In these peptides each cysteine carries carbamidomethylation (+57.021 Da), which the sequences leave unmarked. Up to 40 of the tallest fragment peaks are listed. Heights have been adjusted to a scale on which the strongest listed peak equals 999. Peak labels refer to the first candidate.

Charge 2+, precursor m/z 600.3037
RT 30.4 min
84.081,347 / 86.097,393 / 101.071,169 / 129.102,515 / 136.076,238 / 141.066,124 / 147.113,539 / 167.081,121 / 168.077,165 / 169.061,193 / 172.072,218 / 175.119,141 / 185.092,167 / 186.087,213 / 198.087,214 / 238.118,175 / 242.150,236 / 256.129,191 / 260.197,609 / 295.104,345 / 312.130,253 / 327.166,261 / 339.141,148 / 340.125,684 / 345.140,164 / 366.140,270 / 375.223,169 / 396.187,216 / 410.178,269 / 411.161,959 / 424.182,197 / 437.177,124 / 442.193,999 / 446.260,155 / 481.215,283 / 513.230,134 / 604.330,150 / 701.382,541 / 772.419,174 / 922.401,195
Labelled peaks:
ion	m/z
int PSAAD	442.193
b5-NH3	411.161
b4-NH3	340.125
y2	260.197
y7	701.382
y1	147.113
y1-H2O	129.102
imm L/I	86.097
imm K-NH3	84.081
b6-H2O	481.215
b5-H2O	410.178
int AAPS	327.166
int GN	172.072
b2	186.087
b11-H2O	922.401
b2-NH3	169.061
int APS	256.129
int APS-H2O	238.118
y8	772.419
a1	101.071
y3	375.223
int PS	185.092
b2-H2O	168.077
int SAAD	345.140
y4	446.260
y6	604.330
b4-H2O	339.141
int PS-H2O	167.081
Rank 1: QGGNAAPSAADIK
Assignment confidence: 99%
Modified residues: none; Calculated monoisotopic mass: 1198.5942 Da; Error: -1.1 ppm; Bond coverage: 8 of 12; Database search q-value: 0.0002; Source protein: Large ribosomal subunit protein P2B (RPP2B, P02400); Organism: Saccharomyces cerevisiae

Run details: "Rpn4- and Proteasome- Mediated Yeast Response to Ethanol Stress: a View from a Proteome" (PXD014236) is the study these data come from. The analysed material came from Saccharomyces cerevisiae. Conditions of this sample: medium: YPD. The proteins underwent trypsin digestion. Mass spectrometer: Q Exactive HF.